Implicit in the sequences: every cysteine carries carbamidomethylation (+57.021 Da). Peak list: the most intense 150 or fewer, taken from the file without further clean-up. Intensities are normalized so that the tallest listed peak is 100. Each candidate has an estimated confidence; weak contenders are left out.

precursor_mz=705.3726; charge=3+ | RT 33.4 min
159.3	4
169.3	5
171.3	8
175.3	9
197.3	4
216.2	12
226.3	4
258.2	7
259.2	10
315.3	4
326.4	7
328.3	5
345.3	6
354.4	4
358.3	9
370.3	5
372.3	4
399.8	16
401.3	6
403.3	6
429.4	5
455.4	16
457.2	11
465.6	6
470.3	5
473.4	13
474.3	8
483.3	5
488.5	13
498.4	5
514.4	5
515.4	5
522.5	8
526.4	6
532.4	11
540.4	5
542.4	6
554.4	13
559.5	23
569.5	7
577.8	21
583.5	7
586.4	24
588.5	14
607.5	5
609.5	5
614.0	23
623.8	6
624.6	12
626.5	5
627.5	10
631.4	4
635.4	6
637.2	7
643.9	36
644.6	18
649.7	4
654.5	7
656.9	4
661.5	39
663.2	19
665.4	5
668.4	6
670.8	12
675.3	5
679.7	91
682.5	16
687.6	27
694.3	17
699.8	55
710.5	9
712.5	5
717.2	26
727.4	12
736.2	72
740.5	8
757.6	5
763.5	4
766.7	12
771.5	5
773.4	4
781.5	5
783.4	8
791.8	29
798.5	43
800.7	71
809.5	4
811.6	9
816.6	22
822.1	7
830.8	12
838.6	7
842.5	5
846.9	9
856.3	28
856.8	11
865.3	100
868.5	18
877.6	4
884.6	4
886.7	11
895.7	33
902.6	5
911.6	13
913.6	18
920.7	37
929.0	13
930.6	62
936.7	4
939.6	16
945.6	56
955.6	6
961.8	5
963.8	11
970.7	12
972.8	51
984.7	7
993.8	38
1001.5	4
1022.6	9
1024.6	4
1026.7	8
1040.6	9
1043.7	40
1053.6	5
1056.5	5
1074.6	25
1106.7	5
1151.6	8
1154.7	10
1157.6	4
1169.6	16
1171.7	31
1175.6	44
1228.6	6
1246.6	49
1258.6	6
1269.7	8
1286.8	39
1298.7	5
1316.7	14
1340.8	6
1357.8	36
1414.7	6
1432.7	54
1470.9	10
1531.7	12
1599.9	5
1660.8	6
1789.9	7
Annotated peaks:
b2: 171.3
y1: 175.3
b3: 258.2
a4: 358.3
y3: 401.3
y4-H2O: 470.3
y4: 488.5
y9^2+: 522.5
y5: 559.5
y10^2+: 586.4
y11^2+: 643.9
y12^2+: 679.7
y6: 687.6
y13^2+: 736.2
y7-H2O: 798.5
y14^2+: 800.7
y7: 816.6
y15^2+: 865.3
y8-NH3: 913.6
y16^2+: 929.0
y8: 930.6
b18^2+: 970.7
y17^2+: 972.8
y9-NH3: 1026.7
y9: 1043.7
b10-H2O: 1053.6
y10-NH3: 1154.7
y10: 1171.7
y11-NH3: 1269.7
y11: 1286.8
b12: 1298.7
y12-NH3: 1340.8
y12: 1357.8
y13: 1470.9
y14: 1599.9
ID: GLSQEELADQLNEKASLIR (0.99)
Modified residues: none
Chemical formula: C89H152N26O33
Error: -2.6 ppm
Precursor neutral mass: 2113.096 Da

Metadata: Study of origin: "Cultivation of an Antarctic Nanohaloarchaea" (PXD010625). The sample: run type: fraction series; organism: Candidatus Nanohaloarchaeum antarcticus with Halorubrum lacusprofundi (enrichment co-culture); material: cells (whole cell protein extract); extract: SDS-PAGE gel slice, in-gel trypsin digest; fraction: gel slice below 52 kDa. The enzyme used for digestion was trypsin. Source instrument: Orbitrap Fusion Lumos. Fragment masses are of low resolution, good to about 0.5 m/z.